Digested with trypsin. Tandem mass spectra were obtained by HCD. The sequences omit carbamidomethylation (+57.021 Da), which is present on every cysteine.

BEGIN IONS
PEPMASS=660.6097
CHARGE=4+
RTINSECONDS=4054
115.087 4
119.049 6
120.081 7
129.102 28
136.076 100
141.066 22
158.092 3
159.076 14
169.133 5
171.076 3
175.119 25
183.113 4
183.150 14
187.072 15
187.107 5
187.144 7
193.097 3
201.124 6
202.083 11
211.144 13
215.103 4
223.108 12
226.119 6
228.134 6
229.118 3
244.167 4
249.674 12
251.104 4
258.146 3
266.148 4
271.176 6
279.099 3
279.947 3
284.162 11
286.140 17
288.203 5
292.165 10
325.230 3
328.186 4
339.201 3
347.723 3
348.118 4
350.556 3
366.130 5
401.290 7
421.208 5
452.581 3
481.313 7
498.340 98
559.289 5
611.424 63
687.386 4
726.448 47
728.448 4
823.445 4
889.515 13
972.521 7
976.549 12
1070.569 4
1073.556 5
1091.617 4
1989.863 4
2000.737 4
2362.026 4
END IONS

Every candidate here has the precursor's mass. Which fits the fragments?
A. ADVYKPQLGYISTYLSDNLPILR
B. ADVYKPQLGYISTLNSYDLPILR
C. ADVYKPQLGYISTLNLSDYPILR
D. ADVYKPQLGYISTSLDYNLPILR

ADVYKPQLGYISTLNSYDLPILR (B). b and y ions matched in the spectrum: 9 for A, 12 for B, 9 for C and 9 for D.

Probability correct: 0.99
Peak labels:
  175.12 y1
  288.20 y2
  401.29 y3
  498.34 y4
  249.67 y4(2+)
  611.42 y5
  726.45 y6
  889.52 y7
  976.55 y8
  187.07 b2
  286.14 b3
  972.52 b9
  158.09 y1-NH3
  271.18 y2-NH3
  481.31 y4-NH3
  1073.56 y9-NH3
  559.29 b5-H2O
  159.08 a2
  258.15 a3
  183.11 int IS-H2O
  183.15 int LP-CO
  187.11 int DV-CO
  201.12 int IS
  202.08 int NS
  211.14 int LP
  215.10 int DV
  223.11 int SY-CO
  226.12 int PQ
  228.13 int LN
  229.12 int DL
  251.10 int SY
  279.10 int YD
  292.17 int YK
  339.20 int PQL
  348.12 int SYD-H2O
  366.13 int SYD
  421.21 int GYIS
  136.08 Imm-Y